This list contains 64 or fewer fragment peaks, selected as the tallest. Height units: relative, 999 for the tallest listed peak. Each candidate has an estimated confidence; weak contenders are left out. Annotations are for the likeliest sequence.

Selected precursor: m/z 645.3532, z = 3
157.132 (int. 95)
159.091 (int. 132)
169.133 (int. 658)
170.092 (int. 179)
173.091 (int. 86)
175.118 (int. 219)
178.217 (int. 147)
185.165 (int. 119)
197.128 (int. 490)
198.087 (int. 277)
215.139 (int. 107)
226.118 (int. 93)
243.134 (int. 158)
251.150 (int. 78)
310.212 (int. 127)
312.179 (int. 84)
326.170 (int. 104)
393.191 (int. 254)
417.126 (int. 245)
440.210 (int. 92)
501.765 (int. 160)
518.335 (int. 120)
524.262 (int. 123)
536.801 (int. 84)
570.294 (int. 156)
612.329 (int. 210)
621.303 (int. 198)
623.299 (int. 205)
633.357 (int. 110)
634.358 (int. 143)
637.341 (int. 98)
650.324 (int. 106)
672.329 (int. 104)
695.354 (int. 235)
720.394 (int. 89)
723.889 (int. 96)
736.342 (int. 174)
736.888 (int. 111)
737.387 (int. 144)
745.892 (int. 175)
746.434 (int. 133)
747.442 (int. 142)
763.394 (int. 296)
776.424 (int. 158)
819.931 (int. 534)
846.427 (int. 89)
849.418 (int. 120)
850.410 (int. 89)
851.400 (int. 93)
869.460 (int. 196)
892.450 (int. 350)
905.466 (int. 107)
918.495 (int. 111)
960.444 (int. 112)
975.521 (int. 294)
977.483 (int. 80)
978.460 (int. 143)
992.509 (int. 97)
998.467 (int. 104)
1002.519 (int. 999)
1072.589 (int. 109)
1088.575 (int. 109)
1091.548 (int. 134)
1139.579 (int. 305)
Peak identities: y9 (1002.519) | a2 (169.133) | y14++ (819.931) | b2 (197.128) | y10 (1139.579) | y13++ (763.394) | y1 (175.118) | y16+++ (612.329) | y15++ (869.460) | y9++ (501.765) | y7 (776.424) | y10++ (570.294) | imm(W) (159.091) | internal PVL (310.212) | internal SWIH (524.262) | y8 (905.466)
Peptide call: VPVLSWIHPESQATITR (99%)
Modified residues: none | Formula: C88H140N24O25 | Protein: Phosphatidylinositol-3-phosphate phosphatase MTMR1 (MTMR1, Q13613) | Protein positions: 288-304 | Taxon: Homo sapiens

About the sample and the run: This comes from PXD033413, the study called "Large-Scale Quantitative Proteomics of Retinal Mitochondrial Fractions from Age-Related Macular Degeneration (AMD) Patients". The sample comes from Homo sapiens. Sample details: material: retinal pigment epithelium, organelle-enriched fraction; clinical group: no AMD (Minnesota Grading System stage 1). The enzyme used for digestion was trypsin. The spectra were recorded on Orbitrap Fusion Lumos.